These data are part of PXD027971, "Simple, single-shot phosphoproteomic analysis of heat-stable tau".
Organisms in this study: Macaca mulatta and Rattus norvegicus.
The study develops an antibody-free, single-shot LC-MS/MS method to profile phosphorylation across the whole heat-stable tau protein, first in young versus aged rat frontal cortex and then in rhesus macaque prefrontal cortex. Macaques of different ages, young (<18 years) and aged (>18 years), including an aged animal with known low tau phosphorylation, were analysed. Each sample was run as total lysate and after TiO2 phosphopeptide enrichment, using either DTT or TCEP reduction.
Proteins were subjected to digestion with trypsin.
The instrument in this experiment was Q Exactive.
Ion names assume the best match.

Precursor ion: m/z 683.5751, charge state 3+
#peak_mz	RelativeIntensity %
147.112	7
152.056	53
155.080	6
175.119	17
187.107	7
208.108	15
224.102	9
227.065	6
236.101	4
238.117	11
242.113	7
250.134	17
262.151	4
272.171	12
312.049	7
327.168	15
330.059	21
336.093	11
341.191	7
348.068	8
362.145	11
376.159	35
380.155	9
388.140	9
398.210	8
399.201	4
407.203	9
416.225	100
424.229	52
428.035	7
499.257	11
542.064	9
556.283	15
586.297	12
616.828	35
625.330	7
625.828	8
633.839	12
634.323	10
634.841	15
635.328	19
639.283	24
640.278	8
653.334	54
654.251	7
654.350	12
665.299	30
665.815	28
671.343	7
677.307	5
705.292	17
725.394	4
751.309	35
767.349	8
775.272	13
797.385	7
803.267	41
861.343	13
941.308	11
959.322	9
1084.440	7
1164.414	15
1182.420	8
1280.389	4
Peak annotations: 175.119 (y1), 224.102 (internal PGS-H2O), 242.113 (internal PGS), 250.134 (y5-H3PO4²⁺), 262.151 (y2), 327.168 (y7-H3PO4²⁺), 336.093 (internal PGT[Phospho]), 376.159 (y7²⁺), 398.210 (y4-H2O), 399.201 (y4-NH3), 416.225 (y4), 499.257 (y5-H3PO4), 556.283 (y6-H3PO4), 653.334 (y7-H3PO4), 654.251 (y6), 705.292 (b7-H3PO4), 751.309 (y7), 775.272 (a7), 797.385 (y9-H3PO4), 803.267 (b7), 959.322 (b9-H3PO4), 1280.389 (b12-H2O)
Sequence: SGDRS[Phospho]GYSS[Phospho]PGSPGT[Phospho]PGSR [0.50]; else S[Phospho]GDRSGYSS[Phospho]PGSPGT[Phospho]PGSR [0.25]; else SGDRS[Phospho]GYS[Phospho]SPGSPGT[Phospho]PGSR [0.05]; else S[Phospho]GDRSGYS[Phospho]SPGSPGT[Phospho]PGSR [0.05]
The doubt is over which residue is modified.
Precursor neutral mass: 2047.703 Da